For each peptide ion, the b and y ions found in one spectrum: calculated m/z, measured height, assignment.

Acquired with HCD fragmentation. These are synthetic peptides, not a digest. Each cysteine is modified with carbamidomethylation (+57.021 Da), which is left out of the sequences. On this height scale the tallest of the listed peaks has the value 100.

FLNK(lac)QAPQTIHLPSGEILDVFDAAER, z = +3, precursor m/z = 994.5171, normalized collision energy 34
(175.119, 13) y1
(261.160, 19) b2
(352.192, 6) b5 2+
(375.199, 17) y3
(375.203, 17) b3
(446.236, 37) y4
(561.263, 4) y5
(575.319, 15) b4
(675.862, 4) b11 2+
(703.377, 6) b5
(708.331, 11) y6
(774.414, 7) b6
(807.400, 28) y7
(884.947, 9) y16 2+
(922.427, 14) y8
(941.489, 3) y17 2+
(1035.510, 17) y9
(1104.568, 16) y20 2+
(1140.087, 8) y21 2+
(1148.595, 4) y10
(1334.659, 9) y12
(1361.196, 4) y24 2+
(1518.743, 100) y14
(1631.828, 14) y15
(1768.886, 13) y16

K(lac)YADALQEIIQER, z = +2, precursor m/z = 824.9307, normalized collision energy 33
(175.119, 29) y1
(304.162, 7) y2
(364.187, 28) b2
(432.220, 22) y3
(435.224, 27) b3
(545.304, 19) y4
(550.251, 12) b4
(621.288, 5) b5
(658.388, 20) y5
(734.372, 2) b6
(787.431, 28) y6
(862.430, 3) b7
(915.489, 51) y7
(1028.573, 48) y8
(1099.611, 40) y9
(1104.557, 2) b9
(1214.638, 49) y10
(1285.675, 100) y11
(1448.738, 18) y12

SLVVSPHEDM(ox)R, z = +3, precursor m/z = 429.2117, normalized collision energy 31
(175.119, 26) y1
(201.123, 89) b2
(300.192, 12) b3
(322.154, 50) y2
(352.145, 61) y5 2+
(399.260, 8) b4
(400.671, 100) y6 2+
(437.181, 5) y3
(444.187, 38) y7 2+
(493.722, 28) y8 2+
(543.256, 64) y9 2+
(566.224, 20) y4
(703.283, 10) y5
(720.404, 90) b7
(800.336, 27) y6
(887.368, 48) y7
(986.436, 3) y8

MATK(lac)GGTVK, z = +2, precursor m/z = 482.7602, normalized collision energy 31
(147.113, 100) y1
(203.085, 15) b2
(246.181, 24) y2
(304.133, 2) b3
(331.198, 4) y6 2+
(347.229, 3) y3
(360.173, 1) b7 2+
(381.721, 5) y7 2+
(404.250, 5) y4
(417.240, 1) y8 2+
(461.272, 14) y5
(618.292, 15) b6
(661.388, 8) y6
(719.339, 95) b7
(762.436, 29) y7
(818.408, 71) b8
(833.473, 21) y8

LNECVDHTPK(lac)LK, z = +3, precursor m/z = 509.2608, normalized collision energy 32
(147.113, 100) y1
(228.134, 97) b2
(260.197, 25) y2
(279.186, 1) y4 2+
(329.710, 9) y5 2+
(357.177, 7) b3
(398.240, 20) y6 2+
(455.753, 16) y7 2+
(460.313, 8) y3
(485.208, 19) b8 2+
(505.287, 13) y8 2+
(557.366, 51) y4
(658.413, 29) y5
(795.472, 17) y6
(910.499, 10) y7
(1009.568, 8) y8

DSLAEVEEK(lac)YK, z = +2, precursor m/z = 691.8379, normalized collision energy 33
(147.113, 91) y1
(203.066, 24) b2
(310.176, 16) y2
(316.150, 39) b3
(387.187, 15) b4
(510.292, 26) y3
(516.230, 10) b5
(639.335, 30) y4
(768.377, 58) y5
(867.446, 68) y6
(996.488, 87) y7
(1067.526, 100) y8

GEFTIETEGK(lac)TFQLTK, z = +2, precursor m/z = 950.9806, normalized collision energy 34
(147.113, 39) y1
(187.071, 92) b2
(248.160, 47) y2
(334.140, 72) b3
(361.245, 42) y3
(435.187, 77) b4
(489.303, 56) y4
(548.271, 6) b5
(636.372, 61) y5
(737.419, 69) y6
(937.535, 18) y7
(994.557, 99) y8
(1123.599, 53) y9
(1224.647, 83) y10
(1353.690, 100) y11
(1466.774, 29) y12
(1567.821, 12) y13

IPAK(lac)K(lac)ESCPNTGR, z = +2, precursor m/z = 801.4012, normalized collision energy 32
(175.119, 100) y1
(211.144, 26) b2
(232.140, 19) y2
(282.181, 5) b3
(333.188, 22) y3
(482.297, 13) b4
(544.284, 37) y5
(682.413, 14) b5
(898.488, 9) b7
(1120.505, 1) y9

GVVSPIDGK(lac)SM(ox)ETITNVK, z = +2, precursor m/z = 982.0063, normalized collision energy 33
(147.113, 39) y1
(157.097, 73) b2
(256.166, 29) b3
(343.198, 86) b4
(440.250, 28) b5
(461.272, 100) y4
(553.334, 17) b6
(574.356, 45) y5

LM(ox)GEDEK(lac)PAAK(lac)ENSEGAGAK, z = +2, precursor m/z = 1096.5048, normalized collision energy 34
(147.113, 11) y1
(261.127, 16) b2
(403.230, 25) y5
(733.348, 36) y8
(862.390, 18) y9
(891.376, 18) b7
(1062.506, 40) y10
(1133.543, 20) y11
(1301.633, 100) y13